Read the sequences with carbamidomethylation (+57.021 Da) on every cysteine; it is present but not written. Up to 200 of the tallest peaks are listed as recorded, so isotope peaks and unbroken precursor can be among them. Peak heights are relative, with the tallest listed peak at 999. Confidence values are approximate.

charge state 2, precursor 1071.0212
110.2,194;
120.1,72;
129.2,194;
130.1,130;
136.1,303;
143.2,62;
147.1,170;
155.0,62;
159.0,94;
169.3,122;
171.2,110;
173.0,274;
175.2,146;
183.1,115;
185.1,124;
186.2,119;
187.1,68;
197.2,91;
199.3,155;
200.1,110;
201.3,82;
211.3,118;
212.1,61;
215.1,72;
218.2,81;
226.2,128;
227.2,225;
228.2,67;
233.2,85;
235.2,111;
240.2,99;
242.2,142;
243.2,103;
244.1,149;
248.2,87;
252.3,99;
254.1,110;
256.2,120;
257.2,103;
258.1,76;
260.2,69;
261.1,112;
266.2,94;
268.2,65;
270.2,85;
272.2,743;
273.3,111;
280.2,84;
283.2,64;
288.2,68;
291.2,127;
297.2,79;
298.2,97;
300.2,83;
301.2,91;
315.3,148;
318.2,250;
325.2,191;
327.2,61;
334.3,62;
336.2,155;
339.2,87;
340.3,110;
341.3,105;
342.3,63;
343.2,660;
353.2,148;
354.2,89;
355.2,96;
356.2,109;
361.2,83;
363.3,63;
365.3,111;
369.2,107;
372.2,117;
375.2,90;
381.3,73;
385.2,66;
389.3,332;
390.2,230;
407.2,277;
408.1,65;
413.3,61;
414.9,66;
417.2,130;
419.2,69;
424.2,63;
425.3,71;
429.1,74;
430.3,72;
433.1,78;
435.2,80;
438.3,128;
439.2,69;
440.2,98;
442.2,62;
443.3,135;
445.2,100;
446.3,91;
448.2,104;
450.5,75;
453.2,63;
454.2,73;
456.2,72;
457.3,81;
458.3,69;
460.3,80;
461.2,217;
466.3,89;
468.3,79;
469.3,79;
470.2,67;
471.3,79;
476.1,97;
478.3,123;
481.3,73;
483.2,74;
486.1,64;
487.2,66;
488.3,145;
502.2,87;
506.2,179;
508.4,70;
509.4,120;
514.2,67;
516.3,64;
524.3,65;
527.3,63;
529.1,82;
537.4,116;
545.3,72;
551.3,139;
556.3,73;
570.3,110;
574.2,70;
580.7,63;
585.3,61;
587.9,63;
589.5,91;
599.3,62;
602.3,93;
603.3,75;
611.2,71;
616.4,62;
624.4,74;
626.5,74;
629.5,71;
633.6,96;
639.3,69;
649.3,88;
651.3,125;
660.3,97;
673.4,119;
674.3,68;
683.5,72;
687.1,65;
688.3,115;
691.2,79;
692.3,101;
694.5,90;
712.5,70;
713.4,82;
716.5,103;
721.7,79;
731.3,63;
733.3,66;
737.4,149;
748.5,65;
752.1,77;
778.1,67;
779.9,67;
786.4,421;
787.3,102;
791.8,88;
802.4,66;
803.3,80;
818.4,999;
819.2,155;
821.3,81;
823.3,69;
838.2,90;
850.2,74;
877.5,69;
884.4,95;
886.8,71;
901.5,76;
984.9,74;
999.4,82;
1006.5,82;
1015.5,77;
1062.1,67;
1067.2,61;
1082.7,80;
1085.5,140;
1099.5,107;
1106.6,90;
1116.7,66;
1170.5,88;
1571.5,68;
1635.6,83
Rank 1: TAVAYPPASLANTFGEWM[+15.9949]AK
Estimated probability: 0.99
PTMs: oxidation on M18 | Formula: C98H145N23O29S | Precursor mass error: -1.0 ppm | Intensity explained: 24% | Cleavages seen: 12 of 19 | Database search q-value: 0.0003 | Residues whose order the peaks leave open: T1-A2, P6-L10, N12-T13, G15-E16
Labelled peaks: y15²⁺ = 818.4, b3 = 272.2, b4 = 343.2, Y immonium = 136.1, b2 = 173.0, b4-H2O = 325.2, b5 = 506.2, y1 = 147.1, a3 = 244.1, y6 = 737.4, a4 = 315.3, b5-H2O = 488.3, y4 = 551.3, a5 = 478.3, y3 = 365.3, b3-H2O = 254.1, y9 = 1099.5, y7 = 884.4, W immonium = 159.0, y10 = 1170.5, y15 = 1635.6, y2 = 218.2, F immonium = 120.1, b2-H2O = 155.0, b6-H2O = 585.3

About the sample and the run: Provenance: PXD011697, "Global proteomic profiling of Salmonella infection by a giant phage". Recorded for this sample: organism: Salmonella enterica serovar Typhimurium; material: cells; medium: M9CA medium with glucose. Proteolytic enzyme: trypsin. Instrument of acquisition: Orbitrap Fusion Lumos. Expect fragment mass errors of up to 0.5 m/z.